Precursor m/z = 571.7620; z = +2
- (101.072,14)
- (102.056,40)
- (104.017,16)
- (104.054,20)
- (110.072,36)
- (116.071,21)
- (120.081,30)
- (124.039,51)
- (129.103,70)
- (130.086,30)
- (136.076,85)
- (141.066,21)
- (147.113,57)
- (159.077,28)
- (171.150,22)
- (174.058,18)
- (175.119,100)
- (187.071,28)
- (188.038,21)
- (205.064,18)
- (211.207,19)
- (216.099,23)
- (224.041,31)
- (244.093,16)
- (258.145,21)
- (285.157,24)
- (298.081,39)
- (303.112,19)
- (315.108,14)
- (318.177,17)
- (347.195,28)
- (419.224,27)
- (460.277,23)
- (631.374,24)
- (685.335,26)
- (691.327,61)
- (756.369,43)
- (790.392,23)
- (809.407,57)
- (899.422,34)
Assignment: NEE[Methyl]AFEYAR (0.90)
Formula: C50H71N13O18 | Explained intensity: 31% | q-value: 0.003 | Protein match: Cysteine synthase (cysK, P37887) | Location: 246-254 | Taxon: Bacillus subtilis
Peak assignments:
102.06	immonium E
120.08	immonium F
136.08	immonium Y
175.12	y1
216.10	a2
244.09	b2
685.34	y5
756.37	y6
899.42	y7

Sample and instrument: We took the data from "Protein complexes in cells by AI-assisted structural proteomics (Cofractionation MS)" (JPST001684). The sample comes from Bacillus subtilis subsp. subtilis str. 168. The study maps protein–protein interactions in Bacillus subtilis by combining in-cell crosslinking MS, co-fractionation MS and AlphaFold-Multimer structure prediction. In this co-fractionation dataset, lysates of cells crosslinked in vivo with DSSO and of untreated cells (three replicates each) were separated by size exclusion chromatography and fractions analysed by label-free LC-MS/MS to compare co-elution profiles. Recorded for this sample: strain: 168. The protease here was trypsin. The mass spectrometer was Q Exactive.